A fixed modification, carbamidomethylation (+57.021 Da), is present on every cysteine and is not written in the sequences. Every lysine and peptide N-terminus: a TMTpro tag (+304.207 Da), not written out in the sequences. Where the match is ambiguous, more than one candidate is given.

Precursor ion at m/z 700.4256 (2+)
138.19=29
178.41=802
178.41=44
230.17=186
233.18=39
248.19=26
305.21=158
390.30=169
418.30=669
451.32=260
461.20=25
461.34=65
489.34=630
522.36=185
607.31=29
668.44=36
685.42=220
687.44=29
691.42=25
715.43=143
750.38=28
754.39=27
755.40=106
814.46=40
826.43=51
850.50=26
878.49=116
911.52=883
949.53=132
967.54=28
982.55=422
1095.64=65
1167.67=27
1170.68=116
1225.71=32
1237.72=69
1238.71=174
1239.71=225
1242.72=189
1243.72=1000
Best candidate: LAPEYAK, confident
Modified residues: only the fixed ones
Molecular formula: C53[13C]14H108N10[15N]4O17
Source protein: Protein disulfide-isomerase (P4HB, P07237)
Residues: 59-65
Organism: Homo sapiens
Neutral mass: 1398.837 Da
Peptide ends: one end was not made by the enzyme
Ions assigned: 305.21: whole tag, 390.30: a1, 418.30: b1, 451.32: y1, 461.20: internal-APEY, 461.34: a2, 489.34: b2, 522.36: y2, 685.42: y3, 687.44: a4, 691.42: precursor-H2O++, 715.43: b4, 814.46: y4, 850.50: a5, 878.49: b5, 911.52: y5, 949.53: b6, 982.55: y6

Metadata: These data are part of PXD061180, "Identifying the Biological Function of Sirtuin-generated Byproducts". Species: Homo sapiens. Experimental condition: strain: HCT116; material: cell lysate; extract: soluble fraction after 48-58 °C heat gradient; multiplexed treatments: water control, O-acetyl-ADP-ribose, ADP-ribose, nicotinamide, NAD, AMP (1 mM each). Digestion enzyme: trypsin. Run on Orbitrap Fusion Lumos, fragmented with HCD.